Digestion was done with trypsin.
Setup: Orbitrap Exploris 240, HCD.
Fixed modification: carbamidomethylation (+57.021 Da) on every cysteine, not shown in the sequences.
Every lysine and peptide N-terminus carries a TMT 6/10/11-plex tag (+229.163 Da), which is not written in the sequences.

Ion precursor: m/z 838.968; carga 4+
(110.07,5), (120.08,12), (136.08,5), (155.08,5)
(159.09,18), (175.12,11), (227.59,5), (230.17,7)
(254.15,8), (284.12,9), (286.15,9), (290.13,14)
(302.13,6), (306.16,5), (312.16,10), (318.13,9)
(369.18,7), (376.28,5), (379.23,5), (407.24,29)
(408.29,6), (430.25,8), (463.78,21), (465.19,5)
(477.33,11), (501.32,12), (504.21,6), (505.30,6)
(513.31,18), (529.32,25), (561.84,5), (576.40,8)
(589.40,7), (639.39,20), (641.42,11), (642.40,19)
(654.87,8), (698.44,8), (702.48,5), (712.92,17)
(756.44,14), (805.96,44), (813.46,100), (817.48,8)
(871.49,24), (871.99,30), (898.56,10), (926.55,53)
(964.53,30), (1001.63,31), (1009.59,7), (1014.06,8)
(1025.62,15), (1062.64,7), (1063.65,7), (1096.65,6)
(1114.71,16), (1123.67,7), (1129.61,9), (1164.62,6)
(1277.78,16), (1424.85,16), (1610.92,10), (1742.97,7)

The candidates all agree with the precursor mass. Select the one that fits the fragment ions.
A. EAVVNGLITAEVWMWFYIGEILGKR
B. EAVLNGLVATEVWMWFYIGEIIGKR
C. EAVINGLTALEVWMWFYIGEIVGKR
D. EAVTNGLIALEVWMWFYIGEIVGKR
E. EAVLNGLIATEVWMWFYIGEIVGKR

Select B (EAVLNGLVATEVWMWFYIGEIIGKR).

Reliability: confident
Ion assignments: 175.12: y1; 589.40: y3; 702.48: y4; 408.29: y5 2+; 1001.63: y7; 501.32: y7 2+; 1114.71: y8; 1277.78: y9; 639.39: y9 2+; 1424.85: y10; 712.92: y10 2+; 1610.92: y11; 805.96: y11 2+; 871.49: y12 2+; 964.53: y13 2+; 1014.06: y14 2+; 1164.62: y17 2+; 430.25: b2; 529.32: b3; 642.40: b4; 756.44: b5; 813.46: b6; 926.55: b7; 1025.62: b8; 1096.65: b9; 898.56: a7; 284.12: int(ATE-H2O); 286.15: int(VW); 290.13: int(WM-CO); 302.13: int(ATE); 318.13: int(WM); 465.19: int(MWF); 504.21: int(WMW); 120.08: imm. F; 136.08: imm. Y; 159.09: imm. W; 230.17: cleaved tag; 871.99: y12 2+ isotope